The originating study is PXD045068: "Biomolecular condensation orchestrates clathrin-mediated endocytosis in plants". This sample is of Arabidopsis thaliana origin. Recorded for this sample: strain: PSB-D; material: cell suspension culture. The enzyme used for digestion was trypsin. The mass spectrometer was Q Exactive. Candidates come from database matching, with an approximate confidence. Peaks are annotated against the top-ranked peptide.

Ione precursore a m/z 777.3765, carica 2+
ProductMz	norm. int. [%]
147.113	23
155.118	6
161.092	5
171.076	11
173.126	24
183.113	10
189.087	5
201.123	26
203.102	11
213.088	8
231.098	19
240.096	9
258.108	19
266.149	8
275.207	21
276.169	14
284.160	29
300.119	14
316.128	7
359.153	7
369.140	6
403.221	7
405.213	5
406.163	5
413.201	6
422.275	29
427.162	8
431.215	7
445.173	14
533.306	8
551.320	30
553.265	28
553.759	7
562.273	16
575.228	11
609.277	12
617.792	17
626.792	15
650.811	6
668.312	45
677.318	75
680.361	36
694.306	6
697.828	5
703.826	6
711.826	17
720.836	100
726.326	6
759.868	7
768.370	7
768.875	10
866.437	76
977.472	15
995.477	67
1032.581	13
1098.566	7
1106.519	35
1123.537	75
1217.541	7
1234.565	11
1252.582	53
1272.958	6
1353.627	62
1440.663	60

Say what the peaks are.
mz,ion
720.836,y11(2+)
866.437,y6
1123.537,y8
677.318,y10(2+)
995.477,y7
1353.627,y10
1440.663,y11
1252.582,y9
668.312,y10-H2O(2+)
680.361,y5
1106.519,y8-NH3
551.320,y4
284.160,b3-H2O
422.275,y3
553.265,y8-H2O(2+)
201.123,b2
173.126,a2
147.113,y1
275.207,y2
231.098,int(TE)
258.108,int(EQ)
617.792,y9-H2O(2+)
711.826,y11-H2O(2+)
562.273,y8(2+)
977.472,y7-H2O
626.792,y9(2+)
276.169,int(FK)
445.173,int(EWE)
1234.565,y9-H2O
171.076,int(ST-H2O)
203.102,int(TE-CO)
768.875,p-H2O(2+)+i
183.113,b2-H2O
240.096,int(EQ-H2O)
533.306,y4-H2O
427.162,int(EWE-H2O)
213.088,int(TE-H2O)
553.759,y8-NH3(2+)
316.128,int(EW)
359.153,int(TEQ)
403.221,a4
431.215,b4
768.370,p-H2O(2+)
413.201,b4-H2O
161.092,int(ST-CO)
406.163,int(EEF)
189.087,int(ST)
405.213,int(EFK)

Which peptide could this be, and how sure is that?
ISTEQEWEEFKK, probability 0.99

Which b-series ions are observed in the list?
b2 and b4.

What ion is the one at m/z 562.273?
m/z 562.273, ion y8(2+), the last 8 residues (QEWEEFKK), charge 2+.